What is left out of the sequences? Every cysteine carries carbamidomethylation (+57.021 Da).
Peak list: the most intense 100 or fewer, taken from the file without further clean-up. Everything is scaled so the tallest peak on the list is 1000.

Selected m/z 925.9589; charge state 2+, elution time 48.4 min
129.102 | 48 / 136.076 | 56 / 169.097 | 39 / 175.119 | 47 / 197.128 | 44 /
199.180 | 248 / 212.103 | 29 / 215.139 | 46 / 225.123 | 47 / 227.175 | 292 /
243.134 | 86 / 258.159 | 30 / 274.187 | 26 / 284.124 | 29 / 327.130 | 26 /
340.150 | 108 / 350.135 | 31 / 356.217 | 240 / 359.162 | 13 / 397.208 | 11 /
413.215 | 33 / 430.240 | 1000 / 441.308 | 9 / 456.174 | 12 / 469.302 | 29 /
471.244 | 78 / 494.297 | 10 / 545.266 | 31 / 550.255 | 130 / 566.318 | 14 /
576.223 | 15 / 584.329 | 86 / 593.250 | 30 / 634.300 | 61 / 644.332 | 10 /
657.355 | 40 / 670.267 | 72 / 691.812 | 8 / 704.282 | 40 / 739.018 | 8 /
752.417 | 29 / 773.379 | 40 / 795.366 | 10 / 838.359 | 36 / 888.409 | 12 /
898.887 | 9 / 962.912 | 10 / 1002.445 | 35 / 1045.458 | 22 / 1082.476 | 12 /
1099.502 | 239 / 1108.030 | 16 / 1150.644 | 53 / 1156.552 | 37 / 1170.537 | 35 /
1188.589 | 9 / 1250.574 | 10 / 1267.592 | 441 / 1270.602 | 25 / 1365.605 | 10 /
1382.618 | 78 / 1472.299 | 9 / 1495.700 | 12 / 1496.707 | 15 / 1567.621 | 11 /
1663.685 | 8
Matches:
#1 LLELDPAPNDEVDPGTR (confidence 99%)
Modified residues: none | Chemical formula: C79H127N21O30 | Calculated mass: 1849.9058 Da | Precursor mass error: -1.4 ppm | Backbone bonds with an ion: 13 of 16 | Residues whose order the peaks leave open: P14-T16
Peak annotations: 169.097 -> internal PA; 175.119 -> y1; 199.180 -> a2; 212.103 -> internal PN; 215.139 -> internal LE-CO; 225.123 -> internal LE-H2O; 227.175 -> b2; 243.134 -> internal LE; 284.124 -> internal DPA; 327.130 -> internal PND; 356.217 -> b3; 397.208 -> internal LDPA; 413.215 -> y4-NH3; 430.240 -> y4; 441.308 -> a4; 456.174 -> internal PNDE; 469.302 -> b4; 471.244 -> internal LELD; 545.266 -> y5; 550.255 -> y10++; 566.318 -> b5-H2O; 584.329 -> b5; 634.300 -> y12++; 644.332 -> y6; 670.267 -> internal PNDEVD; 691.812 -> y13++; 752.417 -> b7; 773.379 -> y7; 888.409 -> y8; 1002.445 -> y9; 1082.476 -> y10-NH3; 1099.502 -> y10; 1170.537 -> y11; 1250.574 -> y12-NH3; 1267.592 -> y12; 1382.618 -> y13; 1495.700 -> y14; 1496.707 -> y14 iso1

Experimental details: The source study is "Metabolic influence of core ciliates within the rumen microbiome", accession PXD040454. Organism(s): Capra hircus. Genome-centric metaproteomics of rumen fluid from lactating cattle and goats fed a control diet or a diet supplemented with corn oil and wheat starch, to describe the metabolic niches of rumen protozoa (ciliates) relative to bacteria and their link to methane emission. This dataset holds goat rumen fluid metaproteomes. The enzyme used for digestion was trypsin. MS used: Q Exactive HF.